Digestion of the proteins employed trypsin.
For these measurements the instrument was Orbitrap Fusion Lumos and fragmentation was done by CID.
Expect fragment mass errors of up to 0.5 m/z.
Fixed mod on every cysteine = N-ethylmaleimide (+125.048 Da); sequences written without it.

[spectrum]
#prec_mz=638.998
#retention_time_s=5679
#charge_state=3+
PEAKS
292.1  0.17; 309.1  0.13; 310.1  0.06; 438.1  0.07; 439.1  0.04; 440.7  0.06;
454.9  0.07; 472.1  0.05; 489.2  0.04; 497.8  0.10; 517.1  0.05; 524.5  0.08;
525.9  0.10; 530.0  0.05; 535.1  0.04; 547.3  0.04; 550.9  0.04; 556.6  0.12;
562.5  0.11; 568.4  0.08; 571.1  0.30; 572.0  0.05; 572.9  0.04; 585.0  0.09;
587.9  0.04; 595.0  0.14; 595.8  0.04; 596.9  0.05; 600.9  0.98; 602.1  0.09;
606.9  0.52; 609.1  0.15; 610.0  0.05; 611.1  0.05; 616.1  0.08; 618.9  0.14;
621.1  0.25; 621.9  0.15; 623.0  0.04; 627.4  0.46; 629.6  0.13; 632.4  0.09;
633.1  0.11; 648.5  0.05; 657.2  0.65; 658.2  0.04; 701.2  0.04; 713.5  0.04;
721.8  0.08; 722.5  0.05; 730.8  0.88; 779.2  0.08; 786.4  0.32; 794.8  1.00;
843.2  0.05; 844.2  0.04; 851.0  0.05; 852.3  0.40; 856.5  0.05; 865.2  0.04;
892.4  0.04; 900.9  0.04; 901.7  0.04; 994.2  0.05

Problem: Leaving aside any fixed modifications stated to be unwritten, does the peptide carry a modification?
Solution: No modifications to list.

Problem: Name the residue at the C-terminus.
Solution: Arginine (R)

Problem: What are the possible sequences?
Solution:
1. NPDQFTAFNTGLHALLR - secure

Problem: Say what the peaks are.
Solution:
y9^2: 497.8
y10^2: 571.1
y11^2: 606.9
y12^2: 657.2
y13^2: 730.8
y14^2: 794.8
y15^2: 852.3
b5: 602.1
y10-H2O^2: 562.5
b3-H2O: 309.1
parent-H2O^3: 633.1

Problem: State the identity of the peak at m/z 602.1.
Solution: m/z 602.1 is due to b5, that is, the first 5 residues (NPDQF), charge 1+.

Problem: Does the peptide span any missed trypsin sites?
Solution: Count: 0.

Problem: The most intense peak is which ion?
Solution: Identity of m/z 794.8: y14^2 - the last 14 residues (QFTAFNTGLHALLR), charge 2+.